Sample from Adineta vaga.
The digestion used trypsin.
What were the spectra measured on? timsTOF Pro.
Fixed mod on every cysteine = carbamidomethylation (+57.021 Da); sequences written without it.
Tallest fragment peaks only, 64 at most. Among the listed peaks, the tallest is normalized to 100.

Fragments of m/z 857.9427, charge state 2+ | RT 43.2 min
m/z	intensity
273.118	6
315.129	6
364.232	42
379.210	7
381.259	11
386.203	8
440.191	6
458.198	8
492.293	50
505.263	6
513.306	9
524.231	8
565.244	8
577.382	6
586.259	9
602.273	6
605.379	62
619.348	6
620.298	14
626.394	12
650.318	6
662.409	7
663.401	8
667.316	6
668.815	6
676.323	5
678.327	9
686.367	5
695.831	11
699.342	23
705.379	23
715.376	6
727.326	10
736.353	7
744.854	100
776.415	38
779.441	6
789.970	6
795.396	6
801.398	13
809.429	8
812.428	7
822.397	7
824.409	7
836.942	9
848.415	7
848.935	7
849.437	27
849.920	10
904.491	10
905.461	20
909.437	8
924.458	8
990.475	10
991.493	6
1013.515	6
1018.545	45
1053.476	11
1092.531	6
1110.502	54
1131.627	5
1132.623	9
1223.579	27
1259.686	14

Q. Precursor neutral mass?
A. 1713.871 Da = 2 × (m/z − 1.00728).

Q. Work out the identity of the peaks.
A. 524.231: y4, 822.397: y7 +GLQ, 909.437: y8 +S, 1053.476: y10 +GS, 1110.502: y11 +G, 1223.579: y12 +I, 676.323: y13++ +Q, 744.854: y14++ +H, 801.398: y15++ +L, 364.232: b3 +ILH, 492.293: b4 +Q, 605.379: b5 +I, 662.409: b6 +G, 667.316: y13-H2O++, 736.353: y14-NH3++, 577.382: a5, 848.935: precursor-H2O++, 849.437: precursor-NH3++, 379.210: internal LHQ, 386.203: internal SGLQ

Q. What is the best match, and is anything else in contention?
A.
#1 ILHQIGGSSGLQSMMR (99%)